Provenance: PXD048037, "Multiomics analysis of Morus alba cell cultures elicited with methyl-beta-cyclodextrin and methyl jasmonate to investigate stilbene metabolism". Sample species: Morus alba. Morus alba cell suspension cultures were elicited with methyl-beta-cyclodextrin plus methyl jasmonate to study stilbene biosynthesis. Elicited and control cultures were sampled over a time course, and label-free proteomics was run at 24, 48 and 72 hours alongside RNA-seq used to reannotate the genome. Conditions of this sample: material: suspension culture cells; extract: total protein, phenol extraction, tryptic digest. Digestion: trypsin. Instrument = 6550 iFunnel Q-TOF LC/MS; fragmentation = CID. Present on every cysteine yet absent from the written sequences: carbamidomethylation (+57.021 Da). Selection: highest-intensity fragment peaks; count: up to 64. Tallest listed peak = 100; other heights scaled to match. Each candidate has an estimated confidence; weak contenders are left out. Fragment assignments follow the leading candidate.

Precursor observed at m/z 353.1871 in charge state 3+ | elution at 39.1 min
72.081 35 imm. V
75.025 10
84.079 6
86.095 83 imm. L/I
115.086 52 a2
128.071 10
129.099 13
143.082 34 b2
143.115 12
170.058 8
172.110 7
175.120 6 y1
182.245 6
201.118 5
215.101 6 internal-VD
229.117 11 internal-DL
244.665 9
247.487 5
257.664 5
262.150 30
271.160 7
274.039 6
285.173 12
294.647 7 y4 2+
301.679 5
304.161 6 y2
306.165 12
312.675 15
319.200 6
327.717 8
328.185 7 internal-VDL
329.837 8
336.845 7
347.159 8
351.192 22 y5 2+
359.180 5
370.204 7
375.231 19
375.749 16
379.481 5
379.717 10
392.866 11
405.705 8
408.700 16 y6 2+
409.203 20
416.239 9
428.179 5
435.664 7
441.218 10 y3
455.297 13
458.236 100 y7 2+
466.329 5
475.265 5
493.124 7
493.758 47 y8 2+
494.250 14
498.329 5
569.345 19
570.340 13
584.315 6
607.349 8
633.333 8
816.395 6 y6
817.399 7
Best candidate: AAVDLFHER
Confidence in the match: 0.99
Other candidates: nothing close
Mods: none
Elemental formula: C47H72N14O14
Calculated mass: 1056.5352 Da
Error: +4.0 ppm
Cleavages seen: 8 of 8
Source protein: Haloacid dehalogenase-like hydrolase domain-containing protein (L484_002773, W9R6I4)
Location: 146-154
Measured neutral mass: 1056.539 Da
Stretches of unproven order: none